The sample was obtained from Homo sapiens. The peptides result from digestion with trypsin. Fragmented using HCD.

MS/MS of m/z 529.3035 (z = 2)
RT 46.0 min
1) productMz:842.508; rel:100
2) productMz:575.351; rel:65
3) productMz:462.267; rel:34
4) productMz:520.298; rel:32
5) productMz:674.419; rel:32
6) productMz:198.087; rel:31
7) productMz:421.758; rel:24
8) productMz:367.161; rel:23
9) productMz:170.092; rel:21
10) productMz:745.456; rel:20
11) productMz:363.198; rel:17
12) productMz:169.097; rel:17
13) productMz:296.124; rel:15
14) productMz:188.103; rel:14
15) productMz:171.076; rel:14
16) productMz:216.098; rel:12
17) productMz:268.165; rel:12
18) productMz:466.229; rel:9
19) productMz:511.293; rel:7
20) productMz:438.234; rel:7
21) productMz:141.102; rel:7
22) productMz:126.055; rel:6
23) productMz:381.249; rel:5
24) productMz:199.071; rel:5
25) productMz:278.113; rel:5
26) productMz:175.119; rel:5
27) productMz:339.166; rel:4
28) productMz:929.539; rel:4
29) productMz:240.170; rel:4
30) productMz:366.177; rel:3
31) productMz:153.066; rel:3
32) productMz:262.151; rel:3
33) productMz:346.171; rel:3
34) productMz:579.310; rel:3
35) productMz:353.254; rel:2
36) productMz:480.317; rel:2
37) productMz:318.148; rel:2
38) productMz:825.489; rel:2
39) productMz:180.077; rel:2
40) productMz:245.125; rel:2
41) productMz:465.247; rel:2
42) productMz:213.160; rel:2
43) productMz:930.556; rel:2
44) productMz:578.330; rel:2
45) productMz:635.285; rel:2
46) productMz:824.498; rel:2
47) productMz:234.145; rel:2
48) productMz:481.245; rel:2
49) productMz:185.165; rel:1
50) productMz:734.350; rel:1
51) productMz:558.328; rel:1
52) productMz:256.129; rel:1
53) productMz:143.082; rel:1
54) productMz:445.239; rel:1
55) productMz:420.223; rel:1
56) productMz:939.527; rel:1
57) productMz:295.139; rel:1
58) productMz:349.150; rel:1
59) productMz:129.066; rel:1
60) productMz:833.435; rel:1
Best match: QSPAVLVTSR
Posterior probability: 99%
Not ruled out: -
Modifications: none; Chemical formula: C45H80N14O15; Calculated monoisotopic mass: 1056.5928 Da; Mass error: -0.3 ppm; Share of listed intensity explained: 85%; Bond coverage: 9 of 9; Source protein: HCLS1-binding protein 3 (HS1BP3, Q53T59); Location: 2-11; Neutral mass: 1056.592 Da; Residues the ladder does not order: none
Peaks accounted for: int(PA-28) (141.10); int(PA) (169.10); y1 (175.12); int(VL-28) (185.17); a2 (188.10); b2-18 (198.09); b2-17 (199.07); int(VL) (213.16); b2 (216.10); y2-17 (245.13); int(SPA) (256.13); y2 (262.15); int(PAV) (268.17); b3-18 (295.14); b3-17 (296.12); y3-17 (346.17); y3 (363.20); b4-18 (366.18); b4-17 (367.16); int(PAVL) (381.25); y8^2 (421.76); y4-17 (445.24); y4 (462.27); b5-18 (465.25); b5-17 (466.23); int(PAVLV) (480.32); prec-18^2 (520.30); y5-17 (558.33); y5 (575.35); b6-18 (578.33); b6-17 (579.31); y6 (674.42); y7 (745.46); y8-18 (824.50); y8-17 (825.49); y8 (842.51); y9 (929.54)